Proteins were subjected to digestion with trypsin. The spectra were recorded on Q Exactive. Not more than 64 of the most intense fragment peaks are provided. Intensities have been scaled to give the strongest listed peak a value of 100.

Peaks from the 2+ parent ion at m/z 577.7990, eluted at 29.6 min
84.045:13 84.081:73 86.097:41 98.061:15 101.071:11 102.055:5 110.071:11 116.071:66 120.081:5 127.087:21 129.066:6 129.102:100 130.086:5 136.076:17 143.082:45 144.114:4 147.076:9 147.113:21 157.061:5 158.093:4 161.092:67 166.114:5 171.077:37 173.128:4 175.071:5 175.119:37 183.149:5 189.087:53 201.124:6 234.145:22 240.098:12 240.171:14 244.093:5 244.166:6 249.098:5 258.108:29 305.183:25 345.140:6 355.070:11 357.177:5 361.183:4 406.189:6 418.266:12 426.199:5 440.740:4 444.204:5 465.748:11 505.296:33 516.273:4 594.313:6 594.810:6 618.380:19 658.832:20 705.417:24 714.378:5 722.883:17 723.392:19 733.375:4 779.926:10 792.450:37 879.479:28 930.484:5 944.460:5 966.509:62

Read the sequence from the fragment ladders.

The 2+ precursor at m/z 577.7990 corresponds to a neutral mass of 1153.583 Da.

With water plus a proton (19.018) as the starting point, the y ladder from the C-terminus reads:
y1 147.113: +128.095 = K
y2 234.145: +87.032 = S
y3 305.183: +71.038 = A
y4 418.266: +113.083 = L/I
y5 505.296: +87.030 = S
y6 618.380: +113.084 = L/I
y7 705.417: +87.037 = S
y8 792.450: +87.033 = S
y9 879.479: +87.029 = S
y10 966.509: +87.030 = S
Final y -> MH+: 188.08 = tentatively G + M, or S + T, order unknown

That gives {188.08}SSSSLSLASK; these steps do not settle the rest. Mass does not tell L from I, so L stands for either.

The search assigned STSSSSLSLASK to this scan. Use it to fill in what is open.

ST weighs 188.080, for the gap of 188.08.
Whole peptide: calculated 1153.583 Da, measured 1153.583.

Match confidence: 99%
Peaks accounted for: 147.113 -> y1, 234.145 -> y2, 305.183 -> y3, 418.266 -> y4, 505.296 -> y5, 618.380 -> y6, 705.417 -> y7, 792.450 -> y8, 879.479 -> y9, 966.509 -> y10, 189.087 -> b2, 129.102 -> y1-H2O, 130.086 -> y1-NH3, 171.077 -> b2-H2O, 258.108 -> b3-H2O, 345.140 -> b4-H2O, 161.092 -> a2, 147.076 -> int SS-CO, 157.061 -> int SS-H2O, 173.128 -> int SL-CO, 175.071 -> int SS, 201.124 -> int SL, 84.081 -> imm. K-NH3, 86.097 -> imm. L/I